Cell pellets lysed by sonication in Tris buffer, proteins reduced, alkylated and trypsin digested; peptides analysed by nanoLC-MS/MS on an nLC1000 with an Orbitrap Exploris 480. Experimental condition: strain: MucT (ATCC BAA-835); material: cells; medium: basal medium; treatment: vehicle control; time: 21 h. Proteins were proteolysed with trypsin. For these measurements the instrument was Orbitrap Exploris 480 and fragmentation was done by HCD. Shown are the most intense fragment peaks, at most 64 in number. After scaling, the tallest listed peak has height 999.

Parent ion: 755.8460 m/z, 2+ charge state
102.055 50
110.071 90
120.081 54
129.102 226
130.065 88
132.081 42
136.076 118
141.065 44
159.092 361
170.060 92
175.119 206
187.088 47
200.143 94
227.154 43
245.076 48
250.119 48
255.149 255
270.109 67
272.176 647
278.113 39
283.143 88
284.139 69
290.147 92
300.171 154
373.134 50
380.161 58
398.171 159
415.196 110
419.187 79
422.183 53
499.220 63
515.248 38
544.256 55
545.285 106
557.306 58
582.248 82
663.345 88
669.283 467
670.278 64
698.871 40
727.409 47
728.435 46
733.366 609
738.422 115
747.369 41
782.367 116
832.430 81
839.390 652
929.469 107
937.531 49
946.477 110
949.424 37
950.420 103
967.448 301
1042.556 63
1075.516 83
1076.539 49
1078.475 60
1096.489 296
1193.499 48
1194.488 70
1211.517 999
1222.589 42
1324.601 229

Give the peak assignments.
mz,ion
102.055,E immonium
136.076,Y immonium
159.092,W immonium
175.119,y(1)
245.076,DE internal
272.176,a(2)
290.147,y(2)
300.171,b(2)
373.134,DEQ internal
415.196,b(3)
419.187,y(3)
582.248,y(4)
669.283,y(5)
782.367,y(6)
839.390,y(7)
950.420,y(8)-NH3
967.448,y(8)
1078.475,y(9)-H2O
1096.489,y(9)
1193.499,y(10)-H2O
1194.488,y(10)-NH3
1211.517,y(10)
1324.601,y(11)

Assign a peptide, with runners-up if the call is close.
WLDEQGISYEDR (near certain)
Probably co-isolated: GKPWISDGIPIDGR/2 at m/z 755.91, with y(5) 557.306, y(7) 727.409, y(9) 929.469, y(10) 1042.556